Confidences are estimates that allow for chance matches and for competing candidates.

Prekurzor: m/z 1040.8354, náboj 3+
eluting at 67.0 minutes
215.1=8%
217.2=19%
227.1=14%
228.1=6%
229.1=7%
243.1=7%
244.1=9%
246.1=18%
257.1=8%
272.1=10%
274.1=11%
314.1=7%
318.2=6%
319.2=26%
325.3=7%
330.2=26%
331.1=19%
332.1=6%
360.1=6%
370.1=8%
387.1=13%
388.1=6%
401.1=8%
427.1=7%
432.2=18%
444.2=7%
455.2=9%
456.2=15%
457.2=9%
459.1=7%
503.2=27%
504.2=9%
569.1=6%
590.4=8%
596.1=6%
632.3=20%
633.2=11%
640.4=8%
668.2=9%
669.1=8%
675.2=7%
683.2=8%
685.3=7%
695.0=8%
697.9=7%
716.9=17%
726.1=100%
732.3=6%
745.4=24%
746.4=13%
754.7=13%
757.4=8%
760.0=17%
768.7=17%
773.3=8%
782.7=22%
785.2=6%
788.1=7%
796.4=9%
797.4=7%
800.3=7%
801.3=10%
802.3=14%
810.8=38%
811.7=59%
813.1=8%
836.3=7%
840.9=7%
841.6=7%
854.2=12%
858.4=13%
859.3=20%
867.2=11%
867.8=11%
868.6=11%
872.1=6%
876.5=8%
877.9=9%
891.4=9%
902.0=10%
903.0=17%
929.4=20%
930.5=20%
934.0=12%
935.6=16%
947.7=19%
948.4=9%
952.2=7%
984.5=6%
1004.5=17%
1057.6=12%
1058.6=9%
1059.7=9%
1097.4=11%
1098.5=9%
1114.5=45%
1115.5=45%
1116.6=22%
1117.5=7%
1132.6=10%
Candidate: GDVDIDDHHTTEDIGIC(+57.02)LGQALLEALGDK
Confidence in the match: 0.99
Explained intensity: 32%
Source protein: Imidazoleglycerol-phosphate dehydratase (hisB, O34683)
Order not shown by the fragments: G1-V3, I5-E12, I14-G15, I16-L18, A21-L22, G27-K29
Ions assigned: 726.1 b13++, 1114.5 y11, 810.8 b15++, 503.2 y5, 319.2 y3, 745.4 y7, 929.4 y9, 632.3 y6, 432.2 y4, 387.1 b4, 746.4 y7 iso1, 858.4 y8 or b16-H2O++, 1057.6 y10, 633.2 y6 iso1, 272.1 b3, 1058.6 y10 iso1, 504.2 y5 iso1, 668.2 b12++, 244.1 a3 or y2-H2O

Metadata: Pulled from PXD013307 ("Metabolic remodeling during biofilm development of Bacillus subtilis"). The sample was obtained from Bacillus subtilis subsp. subtilis NCIB 3610 = ATCC 6051 = DSM 10. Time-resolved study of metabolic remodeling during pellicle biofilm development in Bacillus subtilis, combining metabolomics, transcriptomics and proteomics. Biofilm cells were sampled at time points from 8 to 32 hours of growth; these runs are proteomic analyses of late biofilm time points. Conditions of this sample: strain: NCIB 3610; material: pellicle biofilm cells; time: 32 h. For digestion, trypsin was used. Fragmentation: HCD. Fragment tolerance: 0.5 m/z.